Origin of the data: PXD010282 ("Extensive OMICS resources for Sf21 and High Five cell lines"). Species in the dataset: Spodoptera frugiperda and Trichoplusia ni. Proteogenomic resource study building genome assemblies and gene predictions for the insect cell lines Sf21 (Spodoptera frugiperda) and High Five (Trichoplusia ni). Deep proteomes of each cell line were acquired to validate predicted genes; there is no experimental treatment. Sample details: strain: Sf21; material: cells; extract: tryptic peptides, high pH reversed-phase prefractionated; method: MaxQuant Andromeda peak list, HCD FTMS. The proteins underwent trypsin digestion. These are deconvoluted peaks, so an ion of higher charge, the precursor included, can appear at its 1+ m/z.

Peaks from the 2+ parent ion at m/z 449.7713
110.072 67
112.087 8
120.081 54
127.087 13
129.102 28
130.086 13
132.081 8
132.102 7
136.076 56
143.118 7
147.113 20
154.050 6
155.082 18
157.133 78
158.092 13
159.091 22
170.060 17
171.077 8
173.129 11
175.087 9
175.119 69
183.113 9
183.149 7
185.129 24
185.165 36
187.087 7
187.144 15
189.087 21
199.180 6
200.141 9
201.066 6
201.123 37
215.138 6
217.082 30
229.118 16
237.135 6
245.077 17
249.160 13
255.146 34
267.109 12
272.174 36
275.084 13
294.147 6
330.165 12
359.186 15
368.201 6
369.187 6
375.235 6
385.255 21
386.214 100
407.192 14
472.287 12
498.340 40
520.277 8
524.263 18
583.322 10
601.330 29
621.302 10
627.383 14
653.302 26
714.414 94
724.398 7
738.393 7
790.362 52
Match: ALSEILPR
Probability correct: 98%
Molecular formula: C40H71N11O12; Monoisotopic mass: 897.5284 Da; Mass error: -0.4 ppm; Explained intensity: 31%; Bond coverage: 5 of 7; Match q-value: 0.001; Protein: Telomerase reverse transcriptase (LOC118270793, A0A9R0D6U6); Residues: 100-107; Organism: Spodoptera frugiperda; Order taken from the database: A1-L2, S3-E4
Peak annotations:
175.119,y1
272.174,y2
385.255,y3
498.340,y4
714.414,y6
185.129,b2
158.092,y1-NH3
255.146,y2-NH3
157.133,a2
330.165,LSE internal
112.087,immonium R-NH3